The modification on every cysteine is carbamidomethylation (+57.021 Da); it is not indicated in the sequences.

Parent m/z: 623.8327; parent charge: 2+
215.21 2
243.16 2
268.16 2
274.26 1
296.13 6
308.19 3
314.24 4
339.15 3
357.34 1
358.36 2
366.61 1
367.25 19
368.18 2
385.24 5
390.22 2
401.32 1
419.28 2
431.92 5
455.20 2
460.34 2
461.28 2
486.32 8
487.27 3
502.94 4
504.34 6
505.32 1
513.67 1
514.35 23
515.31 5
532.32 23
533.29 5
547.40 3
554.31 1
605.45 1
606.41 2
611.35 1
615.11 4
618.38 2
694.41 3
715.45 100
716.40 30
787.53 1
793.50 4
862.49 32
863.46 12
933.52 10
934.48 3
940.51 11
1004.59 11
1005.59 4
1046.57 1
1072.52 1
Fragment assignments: 274.26 = y2 +VR, 460.34 = y3 +W, 547.40 = y4 +S, 715.45 = y6 +PA, 358.36 = y6^2+, 862.49 = y7 +F, 431.92 = y7^2+, 933.52 = y8 +A, 1004.59 = y9 +A, 502.94 = y9^2+, 243.16 = b2 +EL, 314.24 = b3 +A, 385.24 = b4 +A, 532.32 = b5 +F, 296.13 = b3-18, 367.25 = b4-18, 514.35 = b5-18, 611.35 = b6-18, 215.21 = a2, 504.34 = a5, 533.29 = b5 M+1, 716.40 = y6 M+1, 863.46 = y7 M+1, 934.48 = y8 M+1, 1005.59 = y9 M+1
Sequence: ELAAFPASWVR - 99%
Modifications: none
Monoisotopic mass: 1245.6506 Da
Mass error: +0.2 ppm
Backbone bonds with an ion: 7 of 10
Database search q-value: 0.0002
Protein: Glycine cleavage system P protein (KP509_33G048300, A0A8T2QQG9)
Residues: 984-994
Observed mass: 1245.651 Da

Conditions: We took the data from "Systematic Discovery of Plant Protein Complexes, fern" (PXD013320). Sample origin: Ceratopteris richardii. Sample details: run type: fraction series; material: frond extract; extract: native extract, size exclusion chromatography. Proteolytic enzyme: trypsin. Measurements were performed with Orbitrap Fusion as the instrument. MS2 resolution: low (0.5 m/z tolerance).